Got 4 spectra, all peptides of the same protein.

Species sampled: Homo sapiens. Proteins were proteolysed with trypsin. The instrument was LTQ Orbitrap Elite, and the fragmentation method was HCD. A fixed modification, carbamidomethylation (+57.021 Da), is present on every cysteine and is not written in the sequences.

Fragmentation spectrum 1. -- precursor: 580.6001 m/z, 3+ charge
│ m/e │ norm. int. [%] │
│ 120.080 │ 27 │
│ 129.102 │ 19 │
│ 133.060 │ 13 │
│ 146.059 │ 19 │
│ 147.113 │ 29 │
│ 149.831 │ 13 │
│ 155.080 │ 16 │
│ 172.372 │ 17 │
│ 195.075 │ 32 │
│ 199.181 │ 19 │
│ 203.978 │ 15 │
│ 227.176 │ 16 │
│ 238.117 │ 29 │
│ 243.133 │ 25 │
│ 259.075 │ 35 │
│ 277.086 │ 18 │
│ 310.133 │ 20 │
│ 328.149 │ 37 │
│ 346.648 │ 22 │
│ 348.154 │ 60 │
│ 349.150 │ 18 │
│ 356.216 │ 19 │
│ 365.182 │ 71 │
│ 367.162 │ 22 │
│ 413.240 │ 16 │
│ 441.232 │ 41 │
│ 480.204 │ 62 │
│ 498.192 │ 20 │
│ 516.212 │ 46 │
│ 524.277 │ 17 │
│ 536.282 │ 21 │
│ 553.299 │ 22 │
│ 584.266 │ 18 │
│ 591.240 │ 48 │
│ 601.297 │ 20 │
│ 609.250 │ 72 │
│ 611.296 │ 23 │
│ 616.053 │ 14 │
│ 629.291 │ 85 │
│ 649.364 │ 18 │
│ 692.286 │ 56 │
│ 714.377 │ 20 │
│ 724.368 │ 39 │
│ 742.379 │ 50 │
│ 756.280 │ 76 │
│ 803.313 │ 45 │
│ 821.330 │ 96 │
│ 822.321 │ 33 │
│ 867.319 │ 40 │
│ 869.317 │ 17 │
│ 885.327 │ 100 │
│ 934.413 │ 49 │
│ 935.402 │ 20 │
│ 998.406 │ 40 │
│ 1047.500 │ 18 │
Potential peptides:
1) MGPTELLIEM(ox)EDW(diox)K 90%
Fragment matches: 147.113 [y1]; 365.182 [y2]; 480.204 [y3]; 609.250 [y4]; 756.280 [y5]; 885.327 [y6]; 998.406 [y7]; 516.212 [b5]; 629.291 [b6]; 742.379 [b7]; 129.102 [y1-H2O]; 348.154 [y2-NH3]; 591.240 [y4-H2O]; 692.286 [y5-CH4SO]; 821.330 [y6-CH4SO]; 867.319 [y6-H2O]; 934.413 [y7-CH4SO]; 1047.500 [y8-CH4SO]; 724.368 [b7-H2O]; 601.297 [a6]; 155.080 [int. GP]; 199.181 [int. LL-CO]; 227.176 [int. LL]; 243.133 [int. EL]; 259.075 [int. EM(ox)-H2O]; 277.086 [int. EM(ox)]; 328.149 [int. PTE]; 356.216 [int. ELL]; 441.232 [int. PTEL]

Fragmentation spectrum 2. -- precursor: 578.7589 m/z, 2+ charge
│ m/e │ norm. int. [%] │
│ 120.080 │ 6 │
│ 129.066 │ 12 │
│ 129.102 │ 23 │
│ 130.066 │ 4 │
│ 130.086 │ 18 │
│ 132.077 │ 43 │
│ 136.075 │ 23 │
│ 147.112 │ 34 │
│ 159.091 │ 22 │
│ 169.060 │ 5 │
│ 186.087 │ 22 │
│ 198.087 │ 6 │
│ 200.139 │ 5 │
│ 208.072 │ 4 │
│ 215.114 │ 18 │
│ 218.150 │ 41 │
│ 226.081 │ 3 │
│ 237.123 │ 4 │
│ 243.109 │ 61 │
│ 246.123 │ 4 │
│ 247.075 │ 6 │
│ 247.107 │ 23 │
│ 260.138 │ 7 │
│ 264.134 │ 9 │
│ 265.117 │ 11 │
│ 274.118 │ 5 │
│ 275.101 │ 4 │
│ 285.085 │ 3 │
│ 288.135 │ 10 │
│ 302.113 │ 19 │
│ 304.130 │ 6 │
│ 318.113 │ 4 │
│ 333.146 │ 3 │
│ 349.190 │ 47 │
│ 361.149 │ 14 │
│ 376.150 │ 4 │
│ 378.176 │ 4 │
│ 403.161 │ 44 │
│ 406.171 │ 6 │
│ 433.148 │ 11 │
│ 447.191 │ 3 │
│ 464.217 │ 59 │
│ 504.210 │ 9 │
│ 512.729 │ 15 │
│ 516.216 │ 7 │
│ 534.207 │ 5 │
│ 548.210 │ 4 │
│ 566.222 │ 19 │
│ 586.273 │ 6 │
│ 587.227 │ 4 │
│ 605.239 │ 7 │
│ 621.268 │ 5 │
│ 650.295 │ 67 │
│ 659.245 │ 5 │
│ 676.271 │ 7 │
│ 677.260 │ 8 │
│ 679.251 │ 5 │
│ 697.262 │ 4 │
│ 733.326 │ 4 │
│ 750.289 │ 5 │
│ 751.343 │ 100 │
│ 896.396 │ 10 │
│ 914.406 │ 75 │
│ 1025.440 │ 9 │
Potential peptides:
1) GGQYTWDMAK 99%
Fragment matches: 147.112 [y1]; 218.150 [y2]; 349.190 [y3]; 464.217 [y4]; 650.295 [y5]; 751.343 [y6]; 914.406 [y7]; 243.109 [b3]; 406.171 [b4]; 129.102 [y1-H2O]; 130.086 [y1-NH3]; 200.139 [y2-H2O]; 447.191 [y4-NH3]; 733.326 [y6-H2O]; 896.396 [y7-H2O]; 1025.440 [y8-NH3]; 512.729 [y8-H2O²⁺]; 226.081 [b3-NH3]; 676.271 [b6-NH3]; 215.114 [a3]; 378.176 [a4]; 186.087 [int. GQ]; 237.123 [int. YT-CO]; 247.075 [int. DM]; 247.107 [int. YT-H2O]; 260.138 [int. TW-CO]; 265.117 [int. YT]; 274.118 [int. WD-CO]; 288.135 [int. TW]; 302.113 [int. WD]; 318.113 [int. DMA]; 403.161 [int. TWD]; 566.222 [int. YTWD]; 136.075 [imm. Y]; 159.091 [imm. W]

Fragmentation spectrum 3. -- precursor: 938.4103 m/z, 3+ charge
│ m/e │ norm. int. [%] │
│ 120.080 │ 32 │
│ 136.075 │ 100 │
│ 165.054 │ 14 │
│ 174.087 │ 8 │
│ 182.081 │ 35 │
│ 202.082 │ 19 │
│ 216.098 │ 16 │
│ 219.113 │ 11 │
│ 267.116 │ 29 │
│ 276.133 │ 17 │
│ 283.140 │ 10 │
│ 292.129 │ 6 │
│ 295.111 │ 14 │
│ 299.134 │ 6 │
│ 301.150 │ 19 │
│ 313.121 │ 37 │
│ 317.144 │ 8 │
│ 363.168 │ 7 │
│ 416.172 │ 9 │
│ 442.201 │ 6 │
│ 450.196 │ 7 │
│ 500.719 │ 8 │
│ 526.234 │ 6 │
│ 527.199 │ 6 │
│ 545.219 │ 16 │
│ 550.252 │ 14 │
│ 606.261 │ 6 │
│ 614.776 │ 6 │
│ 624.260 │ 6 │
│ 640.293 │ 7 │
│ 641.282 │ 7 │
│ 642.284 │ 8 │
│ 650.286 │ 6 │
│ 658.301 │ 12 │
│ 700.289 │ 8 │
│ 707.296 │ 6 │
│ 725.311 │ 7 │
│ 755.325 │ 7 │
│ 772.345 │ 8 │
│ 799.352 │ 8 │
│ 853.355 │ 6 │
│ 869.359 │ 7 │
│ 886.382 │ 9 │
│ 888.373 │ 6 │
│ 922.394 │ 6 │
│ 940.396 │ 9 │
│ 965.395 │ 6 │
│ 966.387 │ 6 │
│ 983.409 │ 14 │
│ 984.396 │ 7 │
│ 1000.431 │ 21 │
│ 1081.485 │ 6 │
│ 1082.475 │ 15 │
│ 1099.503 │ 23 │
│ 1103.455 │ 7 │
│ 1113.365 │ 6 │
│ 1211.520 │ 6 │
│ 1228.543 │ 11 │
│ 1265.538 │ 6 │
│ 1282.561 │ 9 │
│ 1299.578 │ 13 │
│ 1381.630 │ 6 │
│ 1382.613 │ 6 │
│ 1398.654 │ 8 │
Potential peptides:
1) NSVDELNNNVEAVSQTSSSSFQYMY 99%
Fragment matches: 182.081 [y1]; 313.121 [y2]; 202.082 [b2]; 301.150 [b3]; 416.172 [b4]; 545.219 [b5]; 658.301 [b6]; 772.345 [b7]; 886.382 [b8]; 1000.431 [b9]; 1099.503 [b10]; 1228.543 [b11]; 1299.578 [b12]; 1398.654 [b13]; 295.111 [y2-H2O]; 283.140 [b3-H2O]; 640.293 [b6-H2O]; 641.282 [b6-NH3]; 755.325 [b7-NH3]; 869.359 [b8-NH3]; 983.409 [b9-NH3]; 1081.485 [b10-H2O]; 1082.475 [b10-NH3]; 1211.520 [b11-NH3]; 1282.561 [b12-NH3]; 1381.630 [b13-NH3]; 174.087 [a2]; 216.098 [int. SQ]; 276.133 [int. FQ]; 292.129 [int. QY]; 299.134 [int. SQT-H2O]; 317.144 [int. SQT]; 363.168 [int. SFQ]; 442.201 [int. NNNV]; 450.196 [int. SSFQ]; 120.080 [imm. F]; 136.075 [imm. Y]

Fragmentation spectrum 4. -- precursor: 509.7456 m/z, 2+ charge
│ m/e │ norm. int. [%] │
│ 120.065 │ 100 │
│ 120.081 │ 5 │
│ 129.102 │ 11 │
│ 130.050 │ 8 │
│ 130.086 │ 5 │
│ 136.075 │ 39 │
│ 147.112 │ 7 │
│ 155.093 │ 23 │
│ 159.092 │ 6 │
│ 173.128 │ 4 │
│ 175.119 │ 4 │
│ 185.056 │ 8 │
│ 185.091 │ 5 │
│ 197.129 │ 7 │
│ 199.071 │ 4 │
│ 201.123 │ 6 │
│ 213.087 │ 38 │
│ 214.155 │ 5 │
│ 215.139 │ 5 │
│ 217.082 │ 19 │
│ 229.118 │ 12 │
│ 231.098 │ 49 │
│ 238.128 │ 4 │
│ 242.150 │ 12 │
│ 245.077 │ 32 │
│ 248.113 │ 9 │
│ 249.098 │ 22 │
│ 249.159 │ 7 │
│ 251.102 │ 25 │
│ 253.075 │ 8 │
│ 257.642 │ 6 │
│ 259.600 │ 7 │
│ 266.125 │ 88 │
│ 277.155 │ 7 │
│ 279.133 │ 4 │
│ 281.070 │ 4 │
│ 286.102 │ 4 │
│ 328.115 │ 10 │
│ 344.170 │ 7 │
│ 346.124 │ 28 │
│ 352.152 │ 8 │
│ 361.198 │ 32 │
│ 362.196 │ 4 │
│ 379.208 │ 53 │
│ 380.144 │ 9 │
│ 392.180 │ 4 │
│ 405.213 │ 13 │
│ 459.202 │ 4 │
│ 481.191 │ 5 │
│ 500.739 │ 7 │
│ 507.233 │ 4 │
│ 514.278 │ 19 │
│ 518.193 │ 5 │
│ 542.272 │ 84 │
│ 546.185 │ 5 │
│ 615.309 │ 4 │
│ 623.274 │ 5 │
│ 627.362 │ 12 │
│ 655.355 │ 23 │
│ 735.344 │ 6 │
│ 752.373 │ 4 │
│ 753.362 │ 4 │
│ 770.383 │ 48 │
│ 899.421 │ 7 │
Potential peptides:
1) HQLYIDET 99%
Fragment matches: 120.065 [y1]; 753.362 [y6]; 266.125 [b2]; 379.208 [b3]; 542.272 [b4]; 655.355 [b5]; 770.383 [b6]; 899.421 [b7]; 231.098 [y2-H2O]; 346.124 [y3-H2O]; 248.113 [b2-H2O]; 249.098 [b2-NH3]; 361.198 [b3-H2O]; 752.373 [b6-H2O]; 238.128 [a2]; 514.278 [a4]; 627.362 [a5]; 500.739 [precursor-H2O²⁺]; 201.123 [int. ID-CO]; 214.155 [int. QL-CO]; 217.082 [int. DE-CO]; 229.118 [int. ID]; 242.150 [int. QL]; 245.077 [int. DE]; 249.159 [int. LY-CO]; 277.155 [int. LY]; 392.180 [int. YID]; 405.213 [int. QLY]; 136.075 [imm. Y]

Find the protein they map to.
Fibrinogen beta chain (FGB, P02675).

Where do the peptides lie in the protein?
NSVDELNNNVEAVSQTSSSSFQYMY (125-149), HQLYIDET (179-186), MGPTELLIEMEDWK (335-348), GGQYTWDMAK (449-458).

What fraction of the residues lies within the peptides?
They cover 12% of the protein, 57 of its 491 residues.